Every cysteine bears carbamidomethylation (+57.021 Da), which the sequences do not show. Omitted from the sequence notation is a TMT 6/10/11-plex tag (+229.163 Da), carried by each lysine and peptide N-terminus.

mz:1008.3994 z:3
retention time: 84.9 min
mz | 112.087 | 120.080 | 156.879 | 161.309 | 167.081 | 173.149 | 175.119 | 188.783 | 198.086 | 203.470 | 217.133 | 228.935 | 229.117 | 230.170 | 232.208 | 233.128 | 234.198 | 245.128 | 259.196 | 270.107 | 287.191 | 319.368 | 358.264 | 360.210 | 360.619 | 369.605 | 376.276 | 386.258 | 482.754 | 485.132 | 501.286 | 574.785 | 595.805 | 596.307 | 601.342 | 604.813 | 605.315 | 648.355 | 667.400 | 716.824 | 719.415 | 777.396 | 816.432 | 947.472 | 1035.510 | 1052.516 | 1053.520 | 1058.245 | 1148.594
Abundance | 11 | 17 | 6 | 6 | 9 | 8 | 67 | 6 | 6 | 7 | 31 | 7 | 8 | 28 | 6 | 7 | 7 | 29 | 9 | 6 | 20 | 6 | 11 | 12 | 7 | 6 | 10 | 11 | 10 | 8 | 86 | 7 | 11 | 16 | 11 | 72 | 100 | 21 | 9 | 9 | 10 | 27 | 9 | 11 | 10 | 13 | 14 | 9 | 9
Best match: GVDFES[+79.9663]S[+79.9663]EDDDDDPFMNTSSLRR 0.90
Mass error: -0.5 ppm; Share of listed intensity explained: 73%; Cleavages seen: 9 of 22; Source protein: Double-strand break repair protein MRE11 (MRE11, P49959); Position in protein: 683-705; Taxon: Homo sapiens
Fragment matches: 605.315 is y10++ isotope | 501.286 is b3 | 604.813 is y10++ | 175.119 is y1 | 217.133 is int PF-CO | 245.128 is int PF | 230.170 is cleaved tag | 777.396 is b5 | 648.355 is b4 | 287.191 is b1 | 120.080 is immonium F | 360.210 is y6++ | 947.472 is y8-NH3 | 601.342 is y5-NH3 | 386.258 is b2 | 358.264 is a2 | 595.805 is y10-H2O++ | 112.087 is immonium R-NH3 | 719.415 is y6 | 482.754 is y8++ | 816.432 is y7-NH3 | 259.196 is a1

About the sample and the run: Sample origin: Homo sapiens. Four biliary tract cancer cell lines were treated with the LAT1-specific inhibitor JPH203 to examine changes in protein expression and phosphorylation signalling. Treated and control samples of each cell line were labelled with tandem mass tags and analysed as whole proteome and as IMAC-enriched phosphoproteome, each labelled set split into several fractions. Conditions of this sample: strain: HuCCT1; material: biliary tract cancer cells; extract: IMAC phosphopeptide enrichment. The digest was prepared with trypsin. The mass spectrometer used for acquisition was Q Exactive.